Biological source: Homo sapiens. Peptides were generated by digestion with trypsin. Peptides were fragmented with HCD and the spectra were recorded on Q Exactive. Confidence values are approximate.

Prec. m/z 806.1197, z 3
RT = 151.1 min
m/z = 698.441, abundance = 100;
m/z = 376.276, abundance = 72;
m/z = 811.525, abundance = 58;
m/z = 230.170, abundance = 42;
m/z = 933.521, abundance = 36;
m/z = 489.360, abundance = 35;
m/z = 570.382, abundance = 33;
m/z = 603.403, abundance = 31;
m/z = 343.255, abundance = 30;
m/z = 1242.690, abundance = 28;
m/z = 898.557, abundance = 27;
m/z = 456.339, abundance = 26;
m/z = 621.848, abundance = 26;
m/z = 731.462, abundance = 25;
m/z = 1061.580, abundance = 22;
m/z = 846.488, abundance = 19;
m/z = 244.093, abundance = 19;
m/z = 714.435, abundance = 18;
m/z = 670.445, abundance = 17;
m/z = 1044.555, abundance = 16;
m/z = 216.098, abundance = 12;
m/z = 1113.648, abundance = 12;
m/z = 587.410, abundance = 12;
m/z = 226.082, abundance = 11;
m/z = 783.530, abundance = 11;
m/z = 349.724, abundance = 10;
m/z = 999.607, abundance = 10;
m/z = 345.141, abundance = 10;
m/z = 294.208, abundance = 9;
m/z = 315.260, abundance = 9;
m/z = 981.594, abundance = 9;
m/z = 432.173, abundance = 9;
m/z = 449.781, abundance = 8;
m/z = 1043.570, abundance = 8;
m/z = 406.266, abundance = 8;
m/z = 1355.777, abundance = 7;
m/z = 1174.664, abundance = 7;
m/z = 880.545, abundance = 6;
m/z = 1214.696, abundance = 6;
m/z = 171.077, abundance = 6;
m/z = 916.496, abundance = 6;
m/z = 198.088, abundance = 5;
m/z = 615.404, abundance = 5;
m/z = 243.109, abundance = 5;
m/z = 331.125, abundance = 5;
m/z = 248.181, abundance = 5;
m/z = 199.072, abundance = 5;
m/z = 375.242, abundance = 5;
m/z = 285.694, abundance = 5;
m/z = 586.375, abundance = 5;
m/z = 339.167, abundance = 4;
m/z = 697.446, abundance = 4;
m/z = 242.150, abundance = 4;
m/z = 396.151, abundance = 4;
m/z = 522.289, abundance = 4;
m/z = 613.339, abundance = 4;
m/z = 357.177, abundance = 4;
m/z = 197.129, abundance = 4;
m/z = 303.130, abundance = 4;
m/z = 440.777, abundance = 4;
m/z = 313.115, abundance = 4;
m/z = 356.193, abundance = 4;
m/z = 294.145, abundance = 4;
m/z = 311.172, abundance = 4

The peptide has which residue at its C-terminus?
K = lysine.

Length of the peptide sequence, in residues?
The peptide has 17 residues.

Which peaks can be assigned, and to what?
376.28: y(1)
489.36: y(2)
603.40: y(3)
731.46: y(4)
846.49: y(5)
933.52: y(6)
1061.58: y(7)
1174.66: y(8)
343.26: b(1)
456.34: b(2)
570.38: b(3)
698.44: b(4)
811.53: b(5)
898.56: b(6)
999.61: b(7)
1113.65: b(8)
1242.69: b(9)
1355.78: b(10)
586.38: y(3)-NH3
714.44: y(4)-NH3
916.50: y(6)-NH3
1043.57: y(7)-H2O
1044.56: y(7)-NH3
522.29: y(7)-H2O 2+
880.55: b(6)-H2O
981.59: b(7)-H2O
315.26: a(1)
670.45: a(4)
783.53: a(5)
1214.70: a(9)
198.09: internal TN-H2O
216.10: internal TN
226.08: internal NE-H2O
242.15: internal QI
243.11: internal NQ
244.09: internal NE
303.13: internal STN
313.12: internal QSD-H2O
331.13: internal QSD
339.17: internal NEI-H2O
345.14: internal TNE
356.19: internal INQ
357.18: internal NEI
432.17: internal STNE
230.17: tag ion

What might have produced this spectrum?
1. [TMT6plex]-IINQISTNEIQSDQNLK[TMT6plex], confident

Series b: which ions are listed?
b1, b2, b3, b4, b5, b6, b7, b8, b9 and b10.